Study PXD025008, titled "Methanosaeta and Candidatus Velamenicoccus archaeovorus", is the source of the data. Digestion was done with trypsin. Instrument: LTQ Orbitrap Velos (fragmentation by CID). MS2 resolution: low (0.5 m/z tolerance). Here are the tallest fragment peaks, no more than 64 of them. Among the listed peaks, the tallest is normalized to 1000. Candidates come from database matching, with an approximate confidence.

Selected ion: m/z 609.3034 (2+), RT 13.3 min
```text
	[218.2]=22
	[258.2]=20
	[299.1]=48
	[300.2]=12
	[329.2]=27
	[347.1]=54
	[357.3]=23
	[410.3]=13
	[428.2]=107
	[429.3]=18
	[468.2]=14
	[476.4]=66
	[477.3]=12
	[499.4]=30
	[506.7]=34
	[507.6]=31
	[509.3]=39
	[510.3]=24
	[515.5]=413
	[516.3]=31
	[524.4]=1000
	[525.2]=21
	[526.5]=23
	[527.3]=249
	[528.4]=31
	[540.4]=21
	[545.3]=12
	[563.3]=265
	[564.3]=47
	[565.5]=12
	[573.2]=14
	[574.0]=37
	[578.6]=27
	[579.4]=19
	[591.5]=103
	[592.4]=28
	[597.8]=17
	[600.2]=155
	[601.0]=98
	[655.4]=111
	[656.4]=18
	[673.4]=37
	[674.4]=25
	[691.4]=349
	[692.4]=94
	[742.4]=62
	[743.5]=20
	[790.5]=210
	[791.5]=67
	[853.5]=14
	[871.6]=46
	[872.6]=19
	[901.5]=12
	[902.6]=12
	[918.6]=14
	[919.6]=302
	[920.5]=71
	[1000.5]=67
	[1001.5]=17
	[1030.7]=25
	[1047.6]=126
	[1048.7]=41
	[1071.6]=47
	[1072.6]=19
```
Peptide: AVQEVQSEEAK
Posterior probability: 0.99
Theoretical neutral mass: 1216.5935 Da | Error: -1.1 ppm | Intensity explained: 86% | Bond coverage: 10 of 10 | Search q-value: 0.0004 | Neutral mass: 1216.592 Da | Order not fixed by the main ion series: none
Peaks accounted for: 218.2 = y2 | 299.1 = b3 | 329.2 = y3-H2O | 347.1 = y3 | 428.2 = b4 | 429.3 = b4 13C | 476.4 = y4 | 477.3 = y4 13C | 499.4 = a5 | 509.3 = b5-H2O | 515.5 = y9-H2O²⁺ | 524.4 = y9²⁺ | 527.3 = b5 | 528.4 = b5 13C | 563.3 = y5 | 564.3 = y5 13C | 574.0 = y10²⁺ | 600.2 = prec-H2O²⁺ | 655.4 = b6 | 656.4 = b6 13C | 673.4 = y6-H2O | 691.4 = y6 | 692.4 = y6 13C | 742.4 = b7 | 743.5 = b7 13C | 790.5 = y7 | 791.5 = y7 13C | 871.6 = b8 | 872.6 = b8 13C | 919.6 = y8 | 920.5 = y8 13C | 1000.5 = b9 | 1001.5 = b9 13C | 1047.6 = y9 | 1048.7 = y9 13C | 1071.6 = b10 | 1072.6 = b10 13C